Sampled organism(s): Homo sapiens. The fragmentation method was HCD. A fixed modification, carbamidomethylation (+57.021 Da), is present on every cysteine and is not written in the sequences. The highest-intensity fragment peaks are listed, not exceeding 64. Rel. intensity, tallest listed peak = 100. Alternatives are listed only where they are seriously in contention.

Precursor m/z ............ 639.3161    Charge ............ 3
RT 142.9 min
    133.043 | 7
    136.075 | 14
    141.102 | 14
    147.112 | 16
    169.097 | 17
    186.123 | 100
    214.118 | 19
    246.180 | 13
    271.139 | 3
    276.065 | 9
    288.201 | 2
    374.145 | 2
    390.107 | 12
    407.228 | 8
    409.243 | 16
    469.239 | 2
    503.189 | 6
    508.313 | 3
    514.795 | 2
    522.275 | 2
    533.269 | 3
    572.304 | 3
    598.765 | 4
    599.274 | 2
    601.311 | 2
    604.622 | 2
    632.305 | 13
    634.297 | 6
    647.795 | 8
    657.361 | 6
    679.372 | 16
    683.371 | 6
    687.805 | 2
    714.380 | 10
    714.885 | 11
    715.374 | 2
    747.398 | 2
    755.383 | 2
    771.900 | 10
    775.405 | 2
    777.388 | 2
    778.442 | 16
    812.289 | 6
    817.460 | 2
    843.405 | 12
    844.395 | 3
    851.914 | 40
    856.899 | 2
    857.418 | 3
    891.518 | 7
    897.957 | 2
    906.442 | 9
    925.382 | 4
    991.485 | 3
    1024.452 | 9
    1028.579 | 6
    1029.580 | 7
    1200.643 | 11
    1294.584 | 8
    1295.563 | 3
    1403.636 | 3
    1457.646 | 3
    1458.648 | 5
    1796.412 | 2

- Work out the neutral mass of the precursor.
  Result 1914.926 Da; calc: (m/z − 1.00728) × 3.

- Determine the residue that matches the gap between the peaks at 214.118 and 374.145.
  A difference of 160.027 is observed; it matches cysteine (C) with carbamidomethylation, residue mass 160.031.

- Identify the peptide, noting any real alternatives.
  NVCDNLGDHLVGNVYVK
Confidence: 99%
Also possible: nothing close

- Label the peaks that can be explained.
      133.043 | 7 Imm-C(cam)
    136.075 | 14 Imm-Y
    141.102 | 14 ?
    147.112 | 16 y1
    169.097 | 17 ?
    186.123 | 100 a2
    214.118 | 19 b2
    246.180 | 13 y2
    271.139 | 3 internal-VGN
    276.065 | 9 internal-CD
    288.201 | 2 ?
    374.145 | 2 b3
    390.107 | 12 internal-CDN
    407.228 | 8 ?
    409.243 | 16 y3
    469.239 | 2 ?
    503.189 | 6 internal-CDNL
    508.313 | 3 y4
    514.795 | 2 y9²⁺
    522.275 | 2 ?
    533.269 | 3 ?
    572.304 | 3 y10²⁺
    598.765 | 4 ?
    599.274 | 2 ?
    601.311 | 2 ?
    604.622 | 2 ?
    632.305 | 13 ?
    634.297 | 6 ?
    647.795 | 8 b12²⁺
    657.361 | 6 y12²⁺
    679.372 | 16 y6
    683.371 | 6 ?
    687.805 | 2 ?
    714.380 | 10 y13²⁺
    714.885 | 11 y13²⁺ M+1
    715.374 | 2 ?
    747.398 | 2 ?
    755.383 | 2 ?
    771.900 | 10 y14²⁺
    775.405 | 2 ?
    777.388 | 2 ?
    778.442 | 16 y7
    812.289 | 6 ?
    817.460 | 2 ?
    843.405 | 12 y15-NH3²⁺
    844.395 | 3 ?
    851.914 | 40 y15²⁺
    856.899 | 2 ?
    857.418 | 3 ?
    891.518 | 7 y8
    897.957 | 2 ?
    906.442 | 9 ?
    925.382 | 4 ?
    991.485 | 3 ?
    1024.452 | 9 ?
    1028.579 | 6 y9
    1029.580 | 7 y9 M+1
    1200.643 | 11 y11
    1294.584 | 8 b12
    1295.563 | 3 ?
    1403.636 | 3 ?
    1457.646 | 3 ?
    1458.648 | 5 ?
    1796.412 | 2 ?

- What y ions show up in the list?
  y1, y2, y3, y4, y6, y7, y8, y9, y10, y11, y12, y13, y14 and y15.

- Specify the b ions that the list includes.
  b2, b3 and b12.

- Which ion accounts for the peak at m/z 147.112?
  Identity of m/z 147.112: y1 - the last residue (K), charge 1+.

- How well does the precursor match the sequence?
  The calculated m/z comes out at 639.3159, for an error of +0.4 ppm.